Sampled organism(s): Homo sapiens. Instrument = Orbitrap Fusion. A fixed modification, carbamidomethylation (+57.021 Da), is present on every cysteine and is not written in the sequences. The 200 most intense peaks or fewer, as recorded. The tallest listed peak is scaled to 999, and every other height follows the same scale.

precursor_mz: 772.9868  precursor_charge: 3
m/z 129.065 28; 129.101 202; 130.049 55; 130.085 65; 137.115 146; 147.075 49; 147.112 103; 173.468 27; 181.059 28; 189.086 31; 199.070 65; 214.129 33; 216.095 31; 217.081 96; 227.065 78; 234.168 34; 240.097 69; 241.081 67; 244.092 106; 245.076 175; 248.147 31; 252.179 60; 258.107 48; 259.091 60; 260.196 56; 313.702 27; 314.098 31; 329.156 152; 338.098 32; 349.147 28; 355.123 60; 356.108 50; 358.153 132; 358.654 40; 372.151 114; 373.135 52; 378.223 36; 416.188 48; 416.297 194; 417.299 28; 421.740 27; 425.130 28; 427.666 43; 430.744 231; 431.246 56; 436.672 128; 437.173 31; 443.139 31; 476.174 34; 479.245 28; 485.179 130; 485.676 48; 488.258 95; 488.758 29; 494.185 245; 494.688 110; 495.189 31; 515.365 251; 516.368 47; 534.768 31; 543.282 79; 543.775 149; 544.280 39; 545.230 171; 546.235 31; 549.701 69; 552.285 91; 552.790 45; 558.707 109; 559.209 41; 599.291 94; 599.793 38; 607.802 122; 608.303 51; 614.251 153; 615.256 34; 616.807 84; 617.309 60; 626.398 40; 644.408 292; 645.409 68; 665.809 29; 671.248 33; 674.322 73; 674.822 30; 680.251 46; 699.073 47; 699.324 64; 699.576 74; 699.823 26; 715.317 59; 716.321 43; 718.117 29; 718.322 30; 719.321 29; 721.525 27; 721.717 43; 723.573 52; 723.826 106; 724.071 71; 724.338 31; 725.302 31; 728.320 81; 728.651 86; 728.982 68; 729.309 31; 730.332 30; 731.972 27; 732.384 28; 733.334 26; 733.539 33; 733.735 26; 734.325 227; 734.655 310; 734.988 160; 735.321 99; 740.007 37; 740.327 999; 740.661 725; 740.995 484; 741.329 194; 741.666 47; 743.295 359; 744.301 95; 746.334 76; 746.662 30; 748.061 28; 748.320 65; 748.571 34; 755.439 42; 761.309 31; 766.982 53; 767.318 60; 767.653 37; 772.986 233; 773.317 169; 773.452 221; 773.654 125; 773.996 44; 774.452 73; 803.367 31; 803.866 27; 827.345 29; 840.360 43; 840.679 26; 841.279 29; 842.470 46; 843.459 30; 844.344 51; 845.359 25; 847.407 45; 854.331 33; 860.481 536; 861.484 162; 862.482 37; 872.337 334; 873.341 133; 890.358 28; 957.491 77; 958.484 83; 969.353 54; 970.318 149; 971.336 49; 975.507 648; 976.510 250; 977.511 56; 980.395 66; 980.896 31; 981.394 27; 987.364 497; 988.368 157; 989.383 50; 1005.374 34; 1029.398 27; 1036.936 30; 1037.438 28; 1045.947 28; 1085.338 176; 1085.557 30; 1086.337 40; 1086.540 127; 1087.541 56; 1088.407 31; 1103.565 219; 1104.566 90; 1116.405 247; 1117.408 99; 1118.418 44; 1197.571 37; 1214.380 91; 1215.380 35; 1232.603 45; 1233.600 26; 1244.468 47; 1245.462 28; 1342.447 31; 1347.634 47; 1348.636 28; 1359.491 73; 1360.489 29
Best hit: RGDSES[Phospho]EEDEQDSEEVRLK (confident)
Chemical formula: C87H142N27O45P; Monoisotopic mass: 2315.9391 Da; Bonds covered: 15 of 18; Protein match: Splicing factor C9orf78 (C9orf78, Q9NZ63); Protein positions: 12-30; Protein's organism: Homo sapiens; Order not shown by the fragments: R1-G2, S13-E14
Fragment matches:
129.10 → y1-H2O+
130.09 → y1-NH3+
147.11 → y1+
189.09 → internal-SE-CO
199.07 → internal-SE-H2O
214.13 → b2+
216.10 → internal-QD-CO
217.08 → internal-SE
227.07 → internal-ED-H2O
240.10 → internal-EQ-H2O
241.08 → internal-EE-H2O
244.09 → internal-QD
245.08 → internal-ED
258.11 → internal-EQ
259.09 → internal-EE
260.20 → y2+
313.70 → y5-H2O++
329.16 → b3+
355.12 → internal-DEQ-H2O
372.15 → b7-H3PO4++
373.14 → internal-DEQ
378.22 → y6-H2O++
416.19 → b4+
416.30 → y3+
417.30 → y3+ isotope
421.74 → y7-H2O++
430.74 → y7++
431.25 → y7++ isotope
436.67 → b8-H3PO4++
437.17 → b8-H3PO4++ isotope
488.26 → y8++
488.76 → y8++ isotope
494.19 → b9-H3PO4++
494.69 → b9-H3PO4++ isotope
495.19 → b9-H3PO4++ 2nd isotope
515.37 → y4+
516.37 → y4+ isotope
543.28 → y9-H2O++
543.78 → y9-NH3++
544.28 → y9-NH3++ isotope
545.23 → b5+
546.24 → b5+ isotope
552.29 → y9++
552.79 → y9++ isotope
558.71 → b10-H3PO4++
559.21 → b10-H3PO4++ isotope
607.80 → y10-H2O++
608.30 → y10-H2O++ isotope
614.25 → b6-H3PO4+
615.26 → b6-H3PO4+ isotope
616.81 → y10++
617.31 → y10++ isotope
626.40 → y5-H2O+
644.41 → y5+
645.41 → y5+ isotope
665.81 → y11-NH3++
674.32 → y11++
674.82 → y11++ isotope
680.25 → b12-H3PO4++
730.33 → y12-NH3++
740.33 → p-H3PO4+++
740.66 → p-H3PO4+++ isotope
741.00 → p-H3PO4+++ 2nd isotope
741.33 → p-H3PO4+++ 3rd isotope
743.30 → b7-H3PO4+
744.30 → b7-H3PO4+ isotope
755.44 → y6-H2O+
766.98 → p-H2O+++
767.32 → p-H2O+++ isotope
767.65 → p-H2O+++ 2nd isotope
772.99 → p+++
773.32 → p+++ isotope
773.65 → p+++ 2nd isotope
774.00 → p+++ 3rd isotope
803.37 → y13++
803.87 → y13++ isotope
842.47 → y7-H2O+
843.46 → y7-NH3+
860.48 → y7+
861.48 → y7+ isotope
862.48 → y7+ 2nd isotope
872.34 → b8-H3PO4+
873.34 → b8-H3PO4+ isotope
957.49 → y8-H2O+
958.48 → y8-NH3+
970.32 → b8+
971.34 → b8+ isotope
975.51 → y8+
976.51 → y8+ isotope
977.51 → y8+ 2nd isotope
980.40 → b17-H3PO4++
980.90 → b17-H3PO4++ isotope
981.39 → b17-H3PO4++ 2nd isotope
987.36 → b9-H3PO4+
988.37 → b9-H3PO4+ isotope
989.38 → b9-H3PO4+ 2nd isotope
1036.94 → b18-H3PO4++
1037.44 → b18-H3PO4++ isotope
1085.34 → b9+
1085.56 → y9-H2O+
1086.34 → b9+ isotope
1086.54 → y9-NH3+
1087.54 → y9-NH3+ isotope
1103.57 → y9+
1104.57 → y9+ isotope
1116.41 → b10-H3PO4+
1117.41 → b10-H3PO4+ isotope
1118.42 → b10-H3PO4+ 2nd isotope
1214.38 → b10+
1215.38 → b10+ isotope
1232.60 → y10+
1233.60 → y10+ isotope
1244.47 → b11-H3PO4+
1245.46 → b11-H3PO4+ isotope
1342.45 → b11+
1347.63 → y11+
1348.64 → y11+ isotope
1359.49 → b12-H3PO4+
1360.49 → b12-H3PO4+ isotope